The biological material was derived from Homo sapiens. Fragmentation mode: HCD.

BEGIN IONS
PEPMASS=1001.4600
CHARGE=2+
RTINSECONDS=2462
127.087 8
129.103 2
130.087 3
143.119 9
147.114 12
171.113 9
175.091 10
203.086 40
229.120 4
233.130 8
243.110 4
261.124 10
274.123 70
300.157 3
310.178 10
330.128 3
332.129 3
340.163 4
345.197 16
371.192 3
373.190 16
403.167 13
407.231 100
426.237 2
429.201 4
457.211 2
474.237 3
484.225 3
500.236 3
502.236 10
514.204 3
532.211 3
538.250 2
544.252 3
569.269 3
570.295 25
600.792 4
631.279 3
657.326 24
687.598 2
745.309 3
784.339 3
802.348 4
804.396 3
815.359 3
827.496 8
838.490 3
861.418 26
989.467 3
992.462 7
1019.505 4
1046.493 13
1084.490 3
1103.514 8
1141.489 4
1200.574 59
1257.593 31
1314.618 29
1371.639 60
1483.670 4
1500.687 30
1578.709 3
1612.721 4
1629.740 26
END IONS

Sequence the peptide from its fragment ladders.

At charge 2+, a precursor m/z of 1001.4600 gives a neutral mass of 2000.905 Da.

The y-ion series, read from the C-terminus, with a start of 19.018 (water plus a proton):
y1 147.114: +128.096 = K
y2 310.178: +163.064 = Y
y3 407.231: +97.053 = P
y4 570.295: +163.064 = Y
y5 657.326: +87.031 = S
y6 804.396: +147.070 = F
y7 861.418: +57.022 = G
y9 1046.493: +185.075 = maybe A + N, or G + Q; order not shown
y10 1103.514: +57.021 = G
y11 1200.574: +97.060 = P
y12 1257.593: +57.019 = G
y13 1314.618: +57.025 = G
y14 1371.639: +57.021 = G
y15 1500.687: +129.048 = E
y16 1629.740: +129.053 = E
From the final y ion to the full peptide (MH+): 372.17 = perhaps W + W

The b ladder begins at 1.007 (a proton) and is read from the N-terminus:
b2 203.086: +202.079 = maybe A + M, or D + S, or T + T; order not shown
b3 274.123: +71.037 = A
b4 373.190: +99.067 = V
b5 502.236: +129.046 = E
b6 631.279: +129.043 = E
b? 802.348: +171.069 = maybe G + N; order not shown
b? 1141.489: +339.141 = a gap (residues unknown)

From these steps alone: <gap 202.079>AVEEGGGPG<gap 185.075>GFSYPYK.

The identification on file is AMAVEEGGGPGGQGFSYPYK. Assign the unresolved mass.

202.079 Da is AM, whose residues add up to 202.078.
185.075 Da is GQ, whose residues add up to 185.080.
Whole peptide: calculated 2000.894 Da, measured 2000.905.

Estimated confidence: 99%
Marked peaks: 407.23 y3+ | 274.12 b3+ | 1371.64 y14+ | 1200.57 y11+ | 203.09 b2+ | 1257.59 y12+ | 1500.69 y15+ | 1314.62 y13+ | 1629.74 y16+ | 861.42 y7+ | 570.30 y4+ | 657.33 y5+ | 373.19 b4+ | 345.20 a4+ | 1046.49 y9+ | 147.11 y1+ | 175.09 a2+ | 502.24 b5+ | 261.12 internal-YP | 310.18 y2+ | 143.12 internal-AV-CO | 171.11 internal-AV | 1103.51 y10+ | 233.13 internal-YP-CO | 992.46 precursor-H2O++ | 243.11 internal-GGQ | 802.35 b9+ | 600.79 y11++ | 1483.67 y15-NH3+ | 429.20 internal-AVEE | 340.16 internal-PGGQ | 229.12 internal-VE | 1141.49 b13+ | 804.40 y6+ | 300.16 internal-AVE | 474.24 a5+ | 631.28 b6+ | 484.23 b5-H2O+ | 815.36 y16++ | 784.34 b9-H2O+ | 130.09 y1-NH3+ | 544.25 internal-PGGQGF | 129.10 y1-H2O+